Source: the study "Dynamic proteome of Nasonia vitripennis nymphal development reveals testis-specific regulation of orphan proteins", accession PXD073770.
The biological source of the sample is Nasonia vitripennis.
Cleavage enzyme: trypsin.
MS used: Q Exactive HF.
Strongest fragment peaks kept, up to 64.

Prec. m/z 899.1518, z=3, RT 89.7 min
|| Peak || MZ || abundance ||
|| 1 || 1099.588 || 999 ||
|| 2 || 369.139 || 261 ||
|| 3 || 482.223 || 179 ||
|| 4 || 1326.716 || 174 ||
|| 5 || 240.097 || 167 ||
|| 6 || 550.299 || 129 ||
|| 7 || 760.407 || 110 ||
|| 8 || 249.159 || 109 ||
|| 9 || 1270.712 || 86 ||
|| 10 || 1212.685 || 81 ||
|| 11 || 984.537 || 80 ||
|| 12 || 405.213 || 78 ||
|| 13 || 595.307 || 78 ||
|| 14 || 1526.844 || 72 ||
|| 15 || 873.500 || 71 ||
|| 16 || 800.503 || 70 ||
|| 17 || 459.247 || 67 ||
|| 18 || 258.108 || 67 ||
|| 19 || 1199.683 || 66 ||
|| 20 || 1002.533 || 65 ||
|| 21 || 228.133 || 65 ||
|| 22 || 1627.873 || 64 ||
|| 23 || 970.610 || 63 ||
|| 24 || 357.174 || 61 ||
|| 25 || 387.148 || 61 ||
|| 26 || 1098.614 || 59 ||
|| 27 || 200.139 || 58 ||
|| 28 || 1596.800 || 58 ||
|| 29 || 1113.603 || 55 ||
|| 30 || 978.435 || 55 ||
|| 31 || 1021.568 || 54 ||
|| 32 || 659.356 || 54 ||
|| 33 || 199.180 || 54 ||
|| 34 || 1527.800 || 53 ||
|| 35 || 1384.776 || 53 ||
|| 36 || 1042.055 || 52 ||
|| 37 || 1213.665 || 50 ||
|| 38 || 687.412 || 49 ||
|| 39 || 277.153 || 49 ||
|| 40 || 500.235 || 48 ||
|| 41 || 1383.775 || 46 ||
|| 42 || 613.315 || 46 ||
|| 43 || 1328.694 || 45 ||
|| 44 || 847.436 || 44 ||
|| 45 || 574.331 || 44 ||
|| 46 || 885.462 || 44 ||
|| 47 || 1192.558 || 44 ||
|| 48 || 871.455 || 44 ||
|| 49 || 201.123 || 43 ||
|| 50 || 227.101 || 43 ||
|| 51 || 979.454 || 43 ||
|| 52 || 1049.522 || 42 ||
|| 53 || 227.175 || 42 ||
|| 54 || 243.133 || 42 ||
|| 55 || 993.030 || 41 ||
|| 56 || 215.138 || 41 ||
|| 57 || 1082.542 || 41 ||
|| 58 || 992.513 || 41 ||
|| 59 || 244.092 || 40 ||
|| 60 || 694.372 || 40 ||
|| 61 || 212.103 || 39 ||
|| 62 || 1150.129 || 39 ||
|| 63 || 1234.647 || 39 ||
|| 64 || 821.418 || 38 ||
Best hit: EQELLVNELTSLNIPEITSIFHR, probability 0.99
Modified residues: none; Molecular formula: C120H195N31O39; Calculated monoisotopic mass: 2694.4228 Da; Cleavages seen: 15 of 22; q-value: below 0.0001; Protein match: UDP-N-acetylglucosamine diphosphorylase (100118725, A0A7M7G7M0); Location: 29-51; Order not shown by the fragments: E1-Q2, N7-L9, S11-L12, S19-I20, F21-R23
Ions assigned: {"y3": 459.247, "y5": 659.356, "y6": 760.407, "y7": 873.500, "y8": 1002.533, "y9": 1099.588, "y9 2+": 550.299, "y10": 1212.685, "y11": 1326.716, "y13": 1526.844, "y14": 1627.873, "y17 2+": 992.513, "y18 2+": 1042.055, "y19 2+": 1098.614, "b2": 258.108, "b3": 387.148, "b4": 500.235, "b5": 613.315, "y8-H2O": 984.537, "y9-NH3": 1082.542, "b2-H2O": 240.097, "b3-H2O": 369.139, "b4-H2O": 482.223, "b5-H2O": 595.307, "b6-H2O": 694.372, "internal LL-CO": 199.180, "internal LN-CO": 200.139, "internal SL": 201.123, "internal LT": 215.138, "internal PE": 227.101, "internal LL": 227.175, "internal LN": 228.133, "internal EL": 243.133, "internal NE": 244.092, "internal NEL": 357.174}